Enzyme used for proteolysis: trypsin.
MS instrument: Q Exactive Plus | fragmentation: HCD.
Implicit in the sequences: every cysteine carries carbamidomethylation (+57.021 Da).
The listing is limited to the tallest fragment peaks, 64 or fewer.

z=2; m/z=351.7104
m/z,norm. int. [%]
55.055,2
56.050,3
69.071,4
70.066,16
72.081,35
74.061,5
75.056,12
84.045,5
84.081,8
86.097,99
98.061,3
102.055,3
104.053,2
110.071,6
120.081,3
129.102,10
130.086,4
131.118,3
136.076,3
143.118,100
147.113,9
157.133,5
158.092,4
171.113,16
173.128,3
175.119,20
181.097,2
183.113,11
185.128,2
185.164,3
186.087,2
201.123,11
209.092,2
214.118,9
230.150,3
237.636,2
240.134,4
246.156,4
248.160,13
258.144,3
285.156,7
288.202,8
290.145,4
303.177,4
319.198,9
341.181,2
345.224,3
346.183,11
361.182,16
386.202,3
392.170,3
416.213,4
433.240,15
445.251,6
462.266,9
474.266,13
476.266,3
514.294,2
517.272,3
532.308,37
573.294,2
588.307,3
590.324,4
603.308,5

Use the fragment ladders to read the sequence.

The precursor appears at m/z 351.7104 with charge 2+; its neutral mass is 701.406 Da.

y series (read from the C-terminus; start 19.018, water plus a proton):
y1 147.113: +128.095 = K
y2 248.160: +101.047 = T
y3 319.198: +71.038 = A
y4 433.240: +114.042 = N
y5 532.308: +99.068 = V
Intact peptide (MH+) less the final y ion: 170.11 = possibly A + V, or G + L/I

The steps fix <170.11>VNATK, where a mass stands for residues that they leave open.

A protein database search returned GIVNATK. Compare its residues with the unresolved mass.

- GI: calculated 170.106, observed 170.11
The whole peptide comes to 701.407 Da, against 701.406 measured.

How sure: high
Annotation:
72.081  V immonium
74.061  T immonium
84.081  K-NH3 immonium
86.097  L/I immonium
129.102  y1-H2O
130.086  y1-NH3
143.118  a2
147.113  y1
158.092  int. NA-CO
171.113  b2
186.087  int. NA
214.118  int. VN
230.150  y2-H2O
248.160  y2
258.144  y5-NH3(2+)
285.156  int. VNA
319.198  y3
386.202  int. VNAT
416.213  y4-NH3
433.240  y4
514.294  y5-H2O
532.308  y5